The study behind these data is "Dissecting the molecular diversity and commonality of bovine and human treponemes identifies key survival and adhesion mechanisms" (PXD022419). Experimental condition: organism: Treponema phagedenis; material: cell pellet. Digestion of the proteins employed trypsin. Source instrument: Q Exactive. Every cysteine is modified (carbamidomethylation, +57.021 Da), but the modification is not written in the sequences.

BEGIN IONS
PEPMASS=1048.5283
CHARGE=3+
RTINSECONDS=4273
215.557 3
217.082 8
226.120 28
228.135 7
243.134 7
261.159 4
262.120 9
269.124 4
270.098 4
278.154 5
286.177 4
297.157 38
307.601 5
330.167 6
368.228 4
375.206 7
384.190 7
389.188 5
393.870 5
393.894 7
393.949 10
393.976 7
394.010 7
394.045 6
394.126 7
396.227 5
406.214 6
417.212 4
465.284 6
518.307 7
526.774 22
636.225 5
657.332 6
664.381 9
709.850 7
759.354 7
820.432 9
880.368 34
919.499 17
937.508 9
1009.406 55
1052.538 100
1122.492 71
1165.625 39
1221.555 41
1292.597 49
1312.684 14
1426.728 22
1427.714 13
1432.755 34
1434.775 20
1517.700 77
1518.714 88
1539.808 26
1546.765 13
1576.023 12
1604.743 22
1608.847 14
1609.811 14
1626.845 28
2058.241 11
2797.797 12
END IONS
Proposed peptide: LLHTAQSSVDIFNLSPQAVLENCAEQMK
Certainty: 0.99
Modifications: only the fixed ones | Chemical formula: C135H219N37O45S2 | Calculated monoisotopic mass: 3142.5427 Da | Error: +6.5 ppm | Explained intensity: 79% | Backbone bonds with an ion: 16 of 27 | Protein match: DNA polymerase III domain protein (FUT82_06895, A0A0B7H1L6) | Observed mass: 3142.563 Da | Order taken from the database: L1-T4, A5-Q6, S7-V9, P16-Q17, N22-E25, M27-K28
Peak identities:
  226.120 int PQ
  228.135 int NL
  243.134 int LE
  261.159 int IF
  262.120 int FN
  278.154 y2
  297.157 int PQA
  384.190 int SPQA
  389.188 y3-NH3
  396.227 int PQAV
  406.214 y3
  465.284 b4
  518.307 b5-H2O
  526.774 b10²⁺
  664.381 b6
  759.354 y13²⁺
  820.432 b8-H2O
  880.368 y7
  919.499 b9-H2O
  937.508 b9
  1009.406 y8
  1052.538 b10
  1122.492 y9
  1165.625 b11
  1221.555 y10
  1292.597 y11
  1312.684 b12
  1426.728 b13
  1517.700 y13
  1518.714 y13 13C
  1539.808 b14
  1604.743 y14
  1608.847 b15-H2O
  1609.811 b15-NH3
  1626.845 b15